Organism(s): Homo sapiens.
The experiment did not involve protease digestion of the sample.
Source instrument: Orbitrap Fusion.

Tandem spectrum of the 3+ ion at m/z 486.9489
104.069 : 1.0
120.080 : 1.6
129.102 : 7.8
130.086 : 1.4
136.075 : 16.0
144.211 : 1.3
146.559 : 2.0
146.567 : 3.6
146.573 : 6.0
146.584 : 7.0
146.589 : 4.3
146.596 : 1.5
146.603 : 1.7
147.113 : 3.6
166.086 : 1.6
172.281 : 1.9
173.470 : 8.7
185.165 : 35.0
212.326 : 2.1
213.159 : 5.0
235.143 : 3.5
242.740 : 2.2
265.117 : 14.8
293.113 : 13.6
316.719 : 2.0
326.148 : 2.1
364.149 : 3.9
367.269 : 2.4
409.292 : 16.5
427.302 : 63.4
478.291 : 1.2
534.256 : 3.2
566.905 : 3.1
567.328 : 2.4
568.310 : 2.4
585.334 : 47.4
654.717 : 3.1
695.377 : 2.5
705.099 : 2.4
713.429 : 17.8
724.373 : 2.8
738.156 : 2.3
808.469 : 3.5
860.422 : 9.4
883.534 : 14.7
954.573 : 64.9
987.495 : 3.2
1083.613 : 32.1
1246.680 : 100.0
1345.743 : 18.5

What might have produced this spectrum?
LVYEAGLKPNNLK
Match confidence: 99%

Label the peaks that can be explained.
1246.68	y11
954.57	y9
585.33	y5
185.17	a2
1083.61	y10
1345.74	y12
713.43	y6
136.08	imm. Y
265.12	internal-YE-CO
883.53	y8
293.11	internal-YE
129.10	y1-H2O
213.16	b2
364.15	internal-YEA
147.11	y1
568.31	y5-NH3
326.15	internal-PNN
130.09	y1-NH3

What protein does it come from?
Serotransferrin (TF, Q29443, Bos taurus), residues 84 to 96.

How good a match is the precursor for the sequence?
The calculated m/z is 486.9487, so the error is +0.4 ppm.

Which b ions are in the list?
b2.

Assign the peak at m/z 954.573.
m/z 954.573 represents y9, namely the last 9 residues (AGLKPNNLK), charge 1+.